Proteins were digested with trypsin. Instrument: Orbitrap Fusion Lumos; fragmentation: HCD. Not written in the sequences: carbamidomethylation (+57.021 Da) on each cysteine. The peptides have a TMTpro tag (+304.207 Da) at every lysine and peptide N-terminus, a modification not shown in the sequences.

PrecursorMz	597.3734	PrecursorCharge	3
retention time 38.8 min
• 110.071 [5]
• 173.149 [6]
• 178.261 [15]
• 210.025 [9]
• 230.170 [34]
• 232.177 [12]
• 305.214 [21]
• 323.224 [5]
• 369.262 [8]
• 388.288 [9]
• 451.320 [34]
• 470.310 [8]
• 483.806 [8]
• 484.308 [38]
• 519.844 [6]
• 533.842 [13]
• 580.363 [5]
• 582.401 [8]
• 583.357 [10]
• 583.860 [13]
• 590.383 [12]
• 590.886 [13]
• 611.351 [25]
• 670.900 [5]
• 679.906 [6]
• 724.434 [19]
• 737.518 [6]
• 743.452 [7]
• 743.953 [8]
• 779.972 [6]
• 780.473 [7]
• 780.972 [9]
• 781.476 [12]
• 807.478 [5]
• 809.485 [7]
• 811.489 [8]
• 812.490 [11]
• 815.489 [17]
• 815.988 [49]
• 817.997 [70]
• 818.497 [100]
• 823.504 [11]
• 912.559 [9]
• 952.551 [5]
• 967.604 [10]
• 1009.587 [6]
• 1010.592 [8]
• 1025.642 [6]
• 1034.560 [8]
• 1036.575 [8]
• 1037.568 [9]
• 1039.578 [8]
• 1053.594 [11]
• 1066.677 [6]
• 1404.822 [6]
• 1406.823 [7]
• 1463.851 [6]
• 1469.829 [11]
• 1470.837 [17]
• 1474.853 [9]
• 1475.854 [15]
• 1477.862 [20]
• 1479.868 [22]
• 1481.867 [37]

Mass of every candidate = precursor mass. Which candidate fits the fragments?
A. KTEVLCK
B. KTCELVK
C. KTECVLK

Candidate A, KTEVLCK. Matched b and y ions by option: 13 for A, 5 for B and 8 for C.

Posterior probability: 0.99
Fragment matches: b_3 2+ 484.308, y_1 451.320, y_2 611.351, intact tag 305.214, y_3 724.434, b_4 2+ 533.842, b_5 2+ isotope 590.886, b_5 2+ 590.383, y_4 823.504, y_6 1053.594, b_3 967.604, b_1 2+ 369.262, y_6-NH3 1036.575, b_4 1066.677, b_1 737.518, y_5 952.551